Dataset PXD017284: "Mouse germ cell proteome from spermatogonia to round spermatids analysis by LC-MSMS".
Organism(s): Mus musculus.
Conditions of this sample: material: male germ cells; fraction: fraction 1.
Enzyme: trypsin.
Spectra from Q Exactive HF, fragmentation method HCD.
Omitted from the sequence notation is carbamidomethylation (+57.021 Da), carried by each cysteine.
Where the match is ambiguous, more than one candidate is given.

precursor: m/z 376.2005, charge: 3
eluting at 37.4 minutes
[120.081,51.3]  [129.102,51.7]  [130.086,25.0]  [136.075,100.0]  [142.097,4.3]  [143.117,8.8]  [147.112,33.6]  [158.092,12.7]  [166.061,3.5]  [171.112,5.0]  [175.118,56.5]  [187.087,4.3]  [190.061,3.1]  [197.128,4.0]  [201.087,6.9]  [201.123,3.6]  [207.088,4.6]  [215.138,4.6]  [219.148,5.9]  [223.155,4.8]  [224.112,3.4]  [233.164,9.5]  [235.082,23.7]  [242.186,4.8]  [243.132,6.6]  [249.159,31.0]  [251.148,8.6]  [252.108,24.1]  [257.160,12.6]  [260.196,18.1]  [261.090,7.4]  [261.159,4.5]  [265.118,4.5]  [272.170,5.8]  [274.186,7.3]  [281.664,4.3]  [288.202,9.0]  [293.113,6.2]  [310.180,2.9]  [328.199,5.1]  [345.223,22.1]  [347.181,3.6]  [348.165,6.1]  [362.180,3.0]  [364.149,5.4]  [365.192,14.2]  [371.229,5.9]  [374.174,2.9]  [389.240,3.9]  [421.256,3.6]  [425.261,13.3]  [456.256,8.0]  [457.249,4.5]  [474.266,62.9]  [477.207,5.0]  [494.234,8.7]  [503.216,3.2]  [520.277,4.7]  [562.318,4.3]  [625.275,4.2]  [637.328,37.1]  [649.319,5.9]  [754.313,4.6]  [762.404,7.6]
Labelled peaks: 147.112 is y1 +K; 260.196 is y2 +L; 389.240 is y3 +E; 520.277 is y4 +M; 649.319 is y5 +E; 762.404 is y6 +L; 365.192 is b3 +INH; 129.102 is y1-18; 130.086 is y1-17; 242.186 is y2-18; 371.229 is y3-18; 347.181 is b3-18; 348.165 is b3-17
Suggested sequence: INHLEMELK (99%)
Formula: C49H83N13O15S | Calculated mass: 1125.5852 Da | Precursor mass error: -4.9 ppm | Share of listed intensity explained: 22% | Bond coverage: 6 of 8 | Source protein: Synaptonemal complex central element protein 2 (Syce2, Q505B8) | Stretches of unproven order: I1-H3